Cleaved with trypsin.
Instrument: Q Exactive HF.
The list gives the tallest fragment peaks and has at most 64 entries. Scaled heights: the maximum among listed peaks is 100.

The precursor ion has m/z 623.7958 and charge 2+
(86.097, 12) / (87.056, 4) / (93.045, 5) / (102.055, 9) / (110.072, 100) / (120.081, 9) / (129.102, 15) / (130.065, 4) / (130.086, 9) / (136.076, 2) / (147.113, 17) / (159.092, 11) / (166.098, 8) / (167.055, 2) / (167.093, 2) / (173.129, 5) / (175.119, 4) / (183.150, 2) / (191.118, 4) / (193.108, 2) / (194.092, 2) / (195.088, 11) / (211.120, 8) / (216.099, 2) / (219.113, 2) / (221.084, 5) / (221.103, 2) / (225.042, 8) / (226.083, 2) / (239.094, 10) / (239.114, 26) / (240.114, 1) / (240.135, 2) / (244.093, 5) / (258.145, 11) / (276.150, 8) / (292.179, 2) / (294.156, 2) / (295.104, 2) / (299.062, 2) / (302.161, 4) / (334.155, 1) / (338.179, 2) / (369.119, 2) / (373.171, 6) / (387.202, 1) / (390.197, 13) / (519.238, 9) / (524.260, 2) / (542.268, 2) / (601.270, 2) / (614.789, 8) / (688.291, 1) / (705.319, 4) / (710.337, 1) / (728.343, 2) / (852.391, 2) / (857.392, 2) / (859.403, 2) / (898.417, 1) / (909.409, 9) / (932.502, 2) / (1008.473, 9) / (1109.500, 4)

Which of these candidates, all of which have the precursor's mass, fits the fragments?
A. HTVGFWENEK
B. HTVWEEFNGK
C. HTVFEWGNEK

HTVGFWENEK (A).

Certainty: confident, 99%
Fragment annotation: {"Imm-H": 110.072, "b2": 239.114, "y1": 147.113, "y1-H2O": 129.102, "y3": 390.197, "Imm-W": 159.092, "y2-H2O": 258.145, "y7": 909.409, "Imm-E": 102.055, "Imm-F": 120.081, "y1-NH3": 130.086, "y4": 519.238, "y8": 1008.473, "a2": 211.120, "precursor-H2O++": 614.789, "y3-NH3": 373.171, "internal-EN": 244.093, "y5": 705.319, "Imm-N": 87.056, "b7": 857.392, "internal-EN-H2O": 226.083, "b5": 542.268, "b2-H2O": 221.103, "b5-H2O": 524.260, "y6": 852.391, "b6": 728.343, "internal-EN-CO": 216.099, "b3": 338.179, "y5-NH3": 688.291, "internal-FW": 334.155, "b6-H2O": 710.337}